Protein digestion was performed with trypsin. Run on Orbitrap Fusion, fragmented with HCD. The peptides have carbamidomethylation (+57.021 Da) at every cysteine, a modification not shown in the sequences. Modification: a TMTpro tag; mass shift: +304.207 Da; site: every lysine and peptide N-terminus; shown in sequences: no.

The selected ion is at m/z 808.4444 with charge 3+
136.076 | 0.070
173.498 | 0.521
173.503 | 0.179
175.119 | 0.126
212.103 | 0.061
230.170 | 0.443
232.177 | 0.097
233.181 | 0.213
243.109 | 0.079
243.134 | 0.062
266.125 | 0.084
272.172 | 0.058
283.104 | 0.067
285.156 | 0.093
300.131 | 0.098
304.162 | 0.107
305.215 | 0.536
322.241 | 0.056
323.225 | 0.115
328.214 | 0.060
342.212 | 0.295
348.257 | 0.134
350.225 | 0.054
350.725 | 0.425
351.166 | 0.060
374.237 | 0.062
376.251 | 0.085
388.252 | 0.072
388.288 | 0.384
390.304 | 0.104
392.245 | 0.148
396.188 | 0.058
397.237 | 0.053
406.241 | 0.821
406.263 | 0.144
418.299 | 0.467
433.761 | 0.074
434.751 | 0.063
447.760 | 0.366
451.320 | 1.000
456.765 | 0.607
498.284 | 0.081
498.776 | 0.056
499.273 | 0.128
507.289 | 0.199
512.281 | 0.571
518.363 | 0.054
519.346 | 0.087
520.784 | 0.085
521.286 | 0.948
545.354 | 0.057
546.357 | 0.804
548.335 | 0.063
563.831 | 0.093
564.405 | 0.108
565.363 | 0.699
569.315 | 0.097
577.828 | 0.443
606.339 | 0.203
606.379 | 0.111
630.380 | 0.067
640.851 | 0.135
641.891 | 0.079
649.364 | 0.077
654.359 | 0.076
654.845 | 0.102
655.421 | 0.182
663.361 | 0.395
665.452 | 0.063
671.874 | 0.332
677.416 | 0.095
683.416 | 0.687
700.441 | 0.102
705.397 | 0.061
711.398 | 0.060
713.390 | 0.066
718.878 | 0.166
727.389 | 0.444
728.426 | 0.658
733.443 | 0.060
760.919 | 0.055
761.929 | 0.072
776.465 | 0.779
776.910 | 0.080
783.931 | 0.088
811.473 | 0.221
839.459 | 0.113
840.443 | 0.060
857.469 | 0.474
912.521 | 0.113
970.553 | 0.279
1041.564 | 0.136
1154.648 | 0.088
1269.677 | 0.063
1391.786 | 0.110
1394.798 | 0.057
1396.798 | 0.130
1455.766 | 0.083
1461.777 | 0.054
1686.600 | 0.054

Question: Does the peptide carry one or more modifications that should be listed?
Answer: None to report.

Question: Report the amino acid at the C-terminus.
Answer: K = lysine.

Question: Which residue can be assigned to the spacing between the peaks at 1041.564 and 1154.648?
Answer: Gap of 113.084 observed, consistent with residue mass 113.084 for leucine or isoleucine (L/I).

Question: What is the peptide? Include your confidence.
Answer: LQHQTELGNQLEYNK (prob. 0.99)

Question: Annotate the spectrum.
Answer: 136.076 [Y immonium] | 243.109 [int. NQ] | 243.134 [int. EL] | 266.125 [int. QH] | 285.156 [int. LGN] | 300.131 [int. GNQ] | 305.215 [whole tag] | 342.212 [b3^2] | 390.304 [a1] | 397.237 [b4-18^2] | 406.241 [b4^2] | 418.299 [b1] | 447.760 [b5-18^2] | 451.320 [y1] | 456.765 [b5^2] | 512.281 [b6-18^2] | 518.363 [a2] | 521.286 [b6^2] | 546.357 [b2] | 548.335 [y2-17] | 565.363 [y2] | 569.315 [b7-17^2] | 577.828 [b7^2] | 606.339 [b8^2] | 654.359 [b9-18^2] | 654.845 [b9-17^2] | 655.421 [a3] | 663.361 [b9^2] | 683.416 [b3] | 711.398 [y3-17] | 718.878 [b10-17^2] | 727.389 [b10^2] | 728.426 [y3] | 783.931 [b11^2] | 811.473 [b4] | 839.459 [y4-18] | 840.443 [y4-17] | 857.469 [y4] | 912.521 [b5] | 970.553 [y5] | 1041.564 [b6] | 1154.648 [b7] | 1269.677 [y8]

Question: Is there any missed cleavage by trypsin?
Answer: Count: 0.

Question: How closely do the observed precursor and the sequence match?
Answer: That is an error of +0.5 ppm, since the calculated m/z is 808.4440.

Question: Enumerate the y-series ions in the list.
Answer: y1, y2, y3, y4, y5 and y8.